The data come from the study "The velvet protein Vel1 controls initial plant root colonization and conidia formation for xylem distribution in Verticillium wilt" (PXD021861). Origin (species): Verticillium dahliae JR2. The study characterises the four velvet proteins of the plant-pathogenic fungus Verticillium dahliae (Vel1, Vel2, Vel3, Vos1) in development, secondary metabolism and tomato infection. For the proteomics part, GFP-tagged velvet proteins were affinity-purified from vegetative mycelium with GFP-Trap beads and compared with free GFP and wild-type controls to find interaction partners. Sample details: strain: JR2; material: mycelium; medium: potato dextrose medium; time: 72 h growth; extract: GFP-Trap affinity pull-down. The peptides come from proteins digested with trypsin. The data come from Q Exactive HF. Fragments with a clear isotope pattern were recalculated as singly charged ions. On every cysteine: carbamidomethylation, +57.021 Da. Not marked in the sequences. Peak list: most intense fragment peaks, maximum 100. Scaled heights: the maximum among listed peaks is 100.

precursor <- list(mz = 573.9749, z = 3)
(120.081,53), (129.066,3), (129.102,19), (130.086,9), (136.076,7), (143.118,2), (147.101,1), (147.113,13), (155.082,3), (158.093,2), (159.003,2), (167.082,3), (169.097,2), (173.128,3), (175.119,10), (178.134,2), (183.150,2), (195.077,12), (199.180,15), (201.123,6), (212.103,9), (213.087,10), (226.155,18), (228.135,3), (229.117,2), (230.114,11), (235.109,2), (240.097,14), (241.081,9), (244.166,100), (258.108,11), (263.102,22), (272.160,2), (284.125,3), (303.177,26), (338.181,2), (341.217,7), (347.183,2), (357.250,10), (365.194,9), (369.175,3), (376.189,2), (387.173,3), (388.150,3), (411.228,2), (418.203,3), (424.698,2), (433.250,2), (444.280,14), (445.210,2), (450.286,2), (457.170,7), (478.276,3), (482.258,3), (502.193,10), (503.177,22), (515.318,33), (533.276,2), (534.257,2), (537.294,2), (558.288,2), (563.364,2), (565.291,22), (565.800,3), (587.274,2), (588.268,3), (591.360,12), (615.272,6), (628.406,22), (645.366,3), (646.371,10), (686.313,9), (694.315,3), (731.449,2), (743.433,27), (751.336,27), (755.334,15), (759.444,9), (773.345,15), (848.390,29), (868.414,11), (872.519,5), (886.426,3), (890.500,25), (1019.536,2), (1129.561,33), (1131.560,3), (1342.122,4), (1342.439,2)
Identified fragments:
imm(F) 120.081
y11 1129.561
y8 848.390
y7 751.336
y3 303.177
a2 199.180
b5 591.360
y1 175.119
internal NLH 365.194
b7 759.444
b3 341.217
y6 694.315
y4 418.203
internal INLH 478.276
internal PGE 284.125
y8^2 424.698
a5 563.364
y1-NH3 158.093
Rank 1: IINLHPALPGEFDGAR - 0.98
Modified residues: none; Chemical formula: C78H122N22O22; Mass error: -4.4 ppm; Share of listed intensity explained: 28%; Bonds covered: 9 of 15; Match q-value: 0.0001; Neutral mass: 1718.903 Da; Order taken from the database: I1-N3, L4-H5, P6-A7, E11-F12, G14-A15